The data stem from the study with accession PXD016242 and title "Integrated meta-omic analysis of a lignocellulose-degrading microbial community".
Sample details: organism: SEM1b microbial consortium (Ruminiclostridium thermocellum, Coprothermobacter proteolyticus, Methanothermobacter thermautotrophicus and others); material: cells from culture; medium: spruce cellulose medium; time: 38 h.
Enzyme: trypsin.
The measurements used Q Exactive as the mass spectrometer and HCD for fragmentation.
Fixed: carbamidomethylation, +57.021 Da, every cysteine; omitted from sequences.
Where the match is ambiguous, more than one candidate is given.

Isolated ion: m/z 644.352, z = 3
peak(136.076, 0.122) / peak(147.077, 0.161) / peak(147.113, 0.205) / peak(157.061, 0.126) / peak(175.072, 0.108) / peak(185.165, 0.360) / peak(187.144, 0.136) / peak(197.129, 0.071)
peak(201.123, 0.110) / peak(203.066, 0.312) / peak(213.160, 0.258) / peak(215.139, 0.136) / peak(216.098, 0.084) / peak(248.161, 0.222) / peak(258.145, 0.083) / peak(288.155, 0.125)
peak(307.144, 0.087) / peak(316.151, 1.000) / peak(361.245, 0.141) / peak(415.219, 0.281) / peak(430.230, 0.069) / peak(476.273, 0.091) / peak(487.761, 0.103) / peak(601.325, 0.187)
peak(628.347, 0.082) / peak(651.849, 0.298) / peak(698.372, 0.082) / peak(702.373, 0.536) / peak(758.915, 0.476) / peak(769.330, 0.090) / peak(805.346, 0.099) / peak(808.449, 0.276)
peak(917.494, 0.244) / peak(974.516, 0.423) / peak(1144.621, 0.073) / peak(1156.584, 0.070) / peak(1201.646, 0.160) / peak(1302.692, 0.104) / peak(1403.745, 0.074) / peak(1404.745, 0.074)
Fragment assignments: y1 +K = 147.113, y2 +T = 248.161, y3 +L = 361.245, y4 +D = 476.273, y8 = 917.494, y9 +G = 974.516, y9++ = 487.761, y11 +GL = 1144.621, y12 +G = 1201.646, y12++ = 601.325, y13 +T = 1302.692, y13++ = 651.849, y14 +T = 1403.745, y14++ = 702.373, y15++ +I = 758.915, y16++ +V = 808.449, b2 +SD = 203.066, b3 +I = 316.151, b4 +V = 415.219, a2 = 175.072, a3 = 288.155, internal IV-CO = 185.165, internal IT-CO = 187.144, internal IT-H2O = 197.129, internal IV = 213.160, internal IT = 215.139, internal TGG = 216.098, y14 M+1 = 1404.745
Peptide: SDIVITTGGLGPTKDDLTK
Assignment confidence: near certain
Mods: none
Elemental formula: C83H143N21O31
Theoretical neutral mass: 1930.0259 Da
Share of listed intensity explained: 85%
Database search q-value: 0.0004
Protein: Putative competence-damage inducible protein (cinA, L7VS69)
Protein's organism: Thermoclostridium stercorarium
Precursor neutral mass: 1930.034 Da